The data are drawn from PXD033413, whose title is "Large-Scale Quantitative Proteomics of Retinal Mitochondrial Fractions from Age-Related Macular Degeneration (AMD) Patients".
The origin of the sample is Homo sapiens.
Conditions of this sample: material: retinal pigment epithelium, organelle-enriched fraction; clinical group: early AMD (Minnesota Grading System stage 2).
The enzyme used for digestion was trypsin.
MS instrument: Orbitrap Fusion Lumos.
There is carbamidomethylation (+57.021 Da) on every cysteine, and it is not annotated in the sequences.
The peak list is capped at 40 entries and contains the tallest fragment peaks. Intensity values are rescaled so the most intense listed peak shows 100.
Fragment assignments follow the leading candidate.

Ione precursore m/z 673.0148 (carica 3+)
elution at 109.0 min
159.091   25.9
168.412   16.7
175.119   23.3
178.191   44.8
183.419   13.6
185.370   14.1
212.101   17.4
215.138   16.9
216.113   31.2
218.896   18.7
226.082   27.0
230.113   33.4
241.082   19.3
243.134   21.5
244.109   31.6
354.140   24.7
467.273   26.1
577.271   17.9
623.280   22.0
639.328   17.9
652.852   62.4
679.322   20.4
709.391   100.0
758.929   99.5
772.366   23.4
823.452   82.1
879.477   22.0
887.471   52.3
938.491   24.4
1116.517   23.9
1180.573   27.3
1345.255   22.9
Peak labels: y1 +R = 175.119, y7++ = 467.273, y10++ +LEE = 652.852, y11++ +I = 709.391, y12++ +V = 758.929, y13++ +E = 823.452, y14++ +Q = 887.471, b2-H2O = 226.082, b3-H2O = 354.140, int. LE-CO = 215.138, int. LE = 243.134
Top hit: ENQEVILEEVRDFQLR
Confidence: 90%
Runners-up: none
Modified residues: none; Theoretical neutral mass: 2016.0276 Da; Precursor error: -2.5 ppm; Protein match: Sortilin-related receptor (SORL1, Q92673); Taxon: Homo sapiens; Observed mass: 2016.023 Da; Stretches of unproven order: E1-N2, L7-E9, V10-L15